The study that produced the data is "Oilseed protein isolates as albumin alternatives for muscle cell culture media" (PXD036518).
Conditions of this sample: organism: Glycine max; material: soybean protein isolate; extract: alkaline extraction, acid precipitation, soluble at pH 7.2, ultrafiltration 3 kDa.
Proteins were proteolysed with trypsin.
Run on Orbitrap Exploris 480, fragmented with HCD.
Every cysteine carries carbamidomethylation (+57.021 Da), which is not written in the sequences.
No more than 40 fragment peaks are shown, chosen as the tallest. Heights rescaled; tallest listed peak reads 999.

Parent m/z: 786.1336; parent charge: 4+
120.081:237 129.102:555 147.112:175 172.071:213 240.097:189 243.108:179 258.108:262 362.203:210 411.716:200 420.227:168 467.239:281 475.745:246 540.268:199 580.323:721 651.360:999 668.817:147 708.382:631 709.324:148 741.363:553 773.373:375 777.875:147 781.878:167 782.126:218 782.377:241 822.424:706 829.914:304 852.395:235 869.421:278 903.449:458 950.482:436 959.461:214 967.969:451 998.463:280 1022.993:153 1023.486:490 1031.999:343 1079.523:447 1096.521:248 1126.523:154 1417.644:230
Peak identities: 147.112 [y1 +K]; 362.203 [y3 +SQ]; 741.363 [y7]; 869.421 [y8 +Q]; 998.463 [y9 +E]; 1126.523 [y10 +Q]; 1417.644 [y12 +YQ]; 709.324 [y12^2+]; 773.373 [y13^2+ +K]; 829.914 [y14^2+ +L]; 903.449 [y15^2+ +F]; 967.969 [y16^2+ +E]; 1031.999 [y17^2+ +Q]; 1096.521 [y18^2+ +E]; 467.239 [b3 +RFY]; 580.323 [b4 +L]; 651.360 [b5 +A]; 708.382 [b6 +G]; 822.424 [b7 +N]; 411.716 [b7^2+]; 950.482 [b8 +Q]; 475.745 [b8^2+]; 1079.523 [b9 +E]; 540.268 [b9^2+]; 668.817 [b11^2+ +QE]; 129.102 [y1-18]; 852.395 [y8-17]; 959.461 [y16-17^2+]; 1022.993 [y17-18^2+]; 1023.486 [y17-17^2+]; 781.878 [p-17^4+]; 172.071 [int(GN)]; 240.097 [int(QE-18)]; 243.108 [int(NQ)]; 258.108 [int(QE)]; 120.081 [immonium F]; 782.126 [p-17^4+ M+1]; 782.377 [p-17^4+ M+2]
Candidates:
  RFYLAGNQEQEFLKYQQEQGGHQSQK, 0.99
Calculated mass: 3140.5064 Da | Error: -0.4 ppm | Bonds covered: 18 of 25 | Protein's organism: Glycine max